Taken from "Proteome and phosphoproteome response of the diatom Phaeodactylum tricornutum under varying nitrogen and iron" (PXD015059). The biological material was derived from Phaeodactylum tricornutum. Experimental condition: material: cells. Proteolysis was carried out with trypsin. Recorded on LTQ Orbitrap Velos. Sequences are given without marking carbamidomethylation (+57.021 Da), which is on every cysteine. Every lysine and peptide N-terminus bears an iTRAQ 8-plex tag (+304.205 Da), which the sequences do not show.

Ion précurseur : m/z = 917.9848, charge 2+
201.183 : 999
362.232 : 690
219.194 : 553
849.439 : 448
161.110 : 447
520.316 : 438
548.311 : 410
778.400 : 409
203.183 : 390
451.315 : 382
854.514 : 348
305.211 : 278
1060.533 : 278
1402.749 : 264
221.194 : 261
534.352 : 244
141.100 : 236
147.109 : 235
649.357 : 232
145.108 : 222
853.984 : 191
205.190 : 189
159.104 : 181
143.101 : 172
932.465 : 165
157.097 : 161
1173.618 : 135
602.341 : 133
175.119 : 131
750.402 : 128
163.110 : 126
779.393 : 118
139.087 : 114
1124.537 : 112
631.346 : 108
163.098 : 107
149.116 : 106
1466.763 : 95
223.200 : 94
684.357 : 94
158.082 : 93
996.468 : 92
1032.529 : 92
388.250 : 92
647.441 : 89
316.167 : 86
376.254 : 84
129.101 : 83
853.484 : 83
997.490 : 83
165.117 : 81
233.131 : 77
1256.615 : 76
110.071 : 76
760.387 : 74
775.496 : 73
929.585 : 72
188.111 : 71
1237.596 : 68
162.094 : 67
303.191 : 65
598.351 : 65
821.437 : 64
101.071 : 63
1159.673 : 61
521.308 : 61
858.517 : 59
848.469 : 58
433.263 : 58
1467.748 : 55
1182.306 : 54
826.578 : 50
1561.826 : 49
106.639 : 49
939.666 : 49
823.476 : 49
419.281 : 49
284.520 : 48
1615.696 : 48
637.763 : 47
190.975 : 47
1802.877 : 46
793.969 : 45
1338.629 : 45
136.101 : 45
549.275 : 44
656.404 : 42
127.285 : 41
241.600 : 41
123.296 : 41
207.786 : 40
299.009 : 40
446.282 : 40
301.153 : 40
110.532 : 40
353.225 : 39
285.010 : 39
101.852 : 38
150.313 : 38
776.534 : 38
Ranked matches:
  GWTEAM[Oxidation]QLM[Oxidation]K (prob. 99%)
Modifications: oxidation on M6 and oxidation on M9
Elemental formula: C66[13C]14H131N19[15N]2O23S2
Precursor mass error: -1.5 ppm
Intensity explained: 34%
From protein: peptidylprolyl isomerase (PHATRDRAFT_9400, B7FPT3)
Marked peaks: 101.071 (imm(Q)); 305.211 (tag ion); 362.232 (b1); 451.315 (y1); 520.316 (a2); 534.352 (y2-CH4SO); 548.311 (b2); 598.351 (y2); 631.346 (b3-H2O); 649.357 (b3); 750.402 (a4); 760.387 (b4-H2O); 775.496 (y4-CH4SO); 778.400 (b4); 821.437 (a5); 849.439 (b5); 996.468 (b6); 1060.533 (b7-CH4SO); 1124.537 (b7); 1173.618 (b8-CH4SO)